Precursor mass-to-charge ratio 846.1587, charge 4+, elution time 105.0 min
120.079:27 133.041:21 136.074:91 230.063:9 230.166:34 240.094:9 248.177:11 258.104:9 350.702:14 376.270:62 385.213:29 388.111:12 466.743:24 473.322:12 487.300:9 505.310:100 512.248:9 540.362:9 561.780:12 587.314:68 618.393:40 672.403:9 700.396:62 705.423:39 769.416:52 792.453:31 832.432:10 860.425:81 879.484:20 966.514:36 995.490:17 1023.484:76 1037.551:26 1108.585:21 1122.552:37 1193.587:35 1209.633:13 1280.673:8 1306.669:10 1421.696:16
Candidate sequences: {"[+229.1629]-EK[+100.0160]LC[+57.0215]YVALDFEQEM[+15.9949]ATAASSSSLEK[+229.1629]": "very likely"}
Mods: a TMT 6/10/11-plex tag on the N-terminus, succinylation on K2, carbamidomethylation on C4, oxidation on M14 and a TMT 6/10/11-plex tag on K25; Elemental formula: C140[13C]8H235N31[15N]2O52S2; Precursor error: -10.4 ppm; Order not shown by the fragments: E1-K2, F10-M14
Marked peaks:
376.27,y1 +K[+229.1629]
505.31,y2 +E
618.39,y3 +L
705.42,y4 +S
792.45,y5 +S
879.48,y6 +S
966.51,y7 +S
1037.55,y8 +A
1108.59,y9 +A
1209.63,y10 +T
1280.67,y11 +A
587.31,b2 +[+229.1629]-EK[+100.0160]
700.40,b3 +L
350.70,b3++
860.43,b4 +C[+57.0215]
1023.48,b5 +Y
512.25,b5++
1122.55,b6 +V
561.78,b6++
1193.59,b7 +A
1306.67,b8 +L
1421.70,b9 +D
487.30,y2-H2O
672.40,a3
832.43,a4
995.49,a5
240.09,internal EQ-H2O
258.10,internal EQ
120.08,immonium F
133.04,immonium C(cam)
136.07,immonium Y
230.17,intact tag

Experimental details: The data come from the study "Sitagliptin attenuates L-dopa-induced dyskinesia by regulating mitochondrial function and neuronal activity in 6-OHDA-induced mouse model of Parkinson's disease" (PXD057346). Sample species: Mus musculus. Experimental condition: run type: fraction series; material: striatum; mixed conditions: vehicle + L-dopa and sitagliptin + L-dopa; fraction: fraction 09. Enzyme: trypsin. These are HCD spectra acquired on Orbitrap Exploris 240.